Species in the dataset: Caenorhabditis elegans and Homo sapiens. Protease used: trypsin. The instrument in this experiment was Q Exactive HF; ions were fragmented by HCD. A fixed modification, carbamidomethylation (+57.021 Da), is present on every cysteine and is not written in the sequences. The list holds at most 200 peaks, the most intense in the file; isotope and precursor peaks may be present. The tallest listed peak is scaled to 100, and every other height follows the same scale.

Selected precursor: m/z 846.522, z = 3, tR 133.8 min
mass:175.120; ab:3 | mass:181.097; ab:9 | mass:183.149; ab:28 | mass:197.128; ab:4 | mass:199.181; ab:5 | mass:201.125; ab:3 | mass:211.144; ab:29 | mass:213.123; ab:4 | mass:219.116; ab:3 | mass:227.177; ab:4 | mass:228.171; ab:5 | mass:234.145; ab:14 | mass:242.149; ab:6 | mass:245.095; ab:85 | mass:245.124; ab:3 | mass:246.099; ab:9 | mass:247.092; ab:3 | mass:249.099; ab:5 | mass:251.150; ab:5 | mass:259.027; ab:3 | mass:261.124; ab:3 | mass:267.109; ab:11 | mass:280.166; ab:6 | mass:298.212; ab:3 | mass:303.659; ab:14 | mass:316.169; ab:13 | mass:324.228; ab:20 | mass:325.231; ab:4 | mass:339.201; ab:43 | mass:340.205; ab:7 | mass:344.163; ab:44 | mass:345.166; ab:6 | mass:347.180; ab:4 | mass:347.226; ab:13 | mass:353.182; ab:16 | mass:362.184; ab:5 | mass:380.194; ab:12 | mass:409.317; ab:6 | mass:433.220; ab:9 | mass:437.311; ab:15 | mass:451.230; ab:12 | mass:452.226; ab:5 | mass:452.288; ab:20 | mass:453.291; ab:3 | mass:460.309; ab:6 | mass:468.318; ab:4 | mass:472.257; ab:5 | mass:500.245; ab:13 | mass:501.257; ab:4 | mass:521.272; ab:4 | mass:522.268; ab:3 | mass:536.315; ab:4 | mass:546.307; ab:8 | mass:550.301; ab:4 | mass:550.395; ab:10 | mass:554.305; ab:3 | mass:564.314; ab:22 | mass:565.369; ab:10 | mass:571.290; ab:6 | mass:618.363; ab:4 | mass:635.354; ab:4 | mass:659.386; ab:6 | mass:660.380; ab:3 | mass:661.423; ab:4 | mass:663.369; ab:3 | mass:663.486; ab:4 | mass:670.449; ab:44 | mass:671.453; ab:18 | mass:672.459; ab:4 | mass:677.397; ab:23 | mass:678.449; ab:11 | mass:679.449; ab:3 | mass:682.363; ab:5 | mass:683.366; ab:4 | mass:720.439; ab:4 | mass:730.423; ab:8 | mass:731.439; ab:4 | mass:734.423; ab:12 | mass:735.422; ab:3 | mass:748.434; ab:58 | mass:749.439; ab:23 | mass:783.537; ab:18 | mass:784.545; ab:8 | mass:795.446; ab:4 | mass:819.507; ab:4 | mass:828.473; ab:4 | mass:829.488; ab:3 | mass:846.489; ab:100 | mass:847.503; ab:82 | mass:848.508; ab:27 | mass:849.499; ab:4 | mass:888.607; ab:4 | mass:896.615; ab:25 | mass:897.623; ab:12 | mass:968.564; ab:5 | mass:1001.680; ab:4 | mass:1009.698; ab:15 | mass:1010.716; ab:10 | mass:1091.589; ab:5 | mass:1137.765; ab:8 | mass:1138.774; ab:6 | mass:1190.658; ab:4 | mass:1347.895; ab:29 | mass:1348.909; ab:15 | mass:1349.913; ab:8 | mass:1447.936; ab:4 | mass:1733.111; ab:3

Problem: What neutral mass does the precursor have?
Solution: It comes to 2536.544 Da, via (m/z − 1.00728) × 3.

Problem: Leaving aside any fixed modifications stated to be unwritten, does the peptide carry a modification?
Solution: Yes, this peptide has oxidation on M10.

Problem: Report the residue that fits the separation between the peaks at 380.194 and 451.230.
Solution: The spacing comes out at 71.036. That corresponds to alanine (A), residue mass 71.037.

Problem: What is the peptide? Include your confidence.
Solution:
  EHLALLAVPM[Oxidation]VPLQIILPLIISK [confident, 99%]

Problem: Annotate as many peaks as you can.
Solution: y2 = 234.145 | y3 = 347.226 | y4 = 460.309 | y6 = 670.449 | y7 = 783.537 | y8 = 896.615 | y9 = 1009.698 | y10 = 1137.765 | y12 = 1347.895 | b2 = 267.109 | b3 = 380.194 | b4 = 451.230 | b5 = 564.314 | b6 = 677.397 | b6(2+) = 339.201 | b7 = 748.434 | b10 = 1091.589 | b11 = 1190.658 | b2-H2O = 249.099 | b3-H2O = 362.184 | b4-H2O = 433.220 | b6-H2O = 659.386 | b7-H2O = 730.423 | b8-H2O = 829.488 | b12-H2O(2+) = 635.354 | a5 = 536.315 | a7 = 720.439 | int PL-CO = 183.149 | int VP = 197.128 | int LL-CO = 199.181 | int IS = 201.125 | int PL = 211.144 | int LL = 227.177 | int LQ = 242.149 | int PM[Oxidation] = 245.095 | int HL = 251.150 | int LAL = 298.212 | int ILP = 324.228 | int VPM[Oxidation] = 344.163 | int IILP = 437.311 | int PLQI = 452.288 | int LQII = 468.318 | int PLQII = 565.369 | int PLQIIL = 678.449 | int PM[Oxidation] iso1 = 246.099 | int ILP iso1 = 325.231 | int VPM[Oxidation] iso1 = 345.166 | int PLQI iso1 = 453.291 | y6 iso1 = 671.453 | y6 iso2 = 672.459 | int PLQIIL iso1 = 679.449 | b7 iso1 = 749.439 | y7 iso1 = 784.545 | y8 iso1 = 897.623 | y10 iso1 = 1138.774 | y12 iso1 = 1348.909 | y12 iso2 = 1349.913

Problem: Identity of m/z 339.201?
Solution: Ion: b6(2+). m/z: 339.201. Corresponds to the first 6 residues (EHLALL), charge 2+.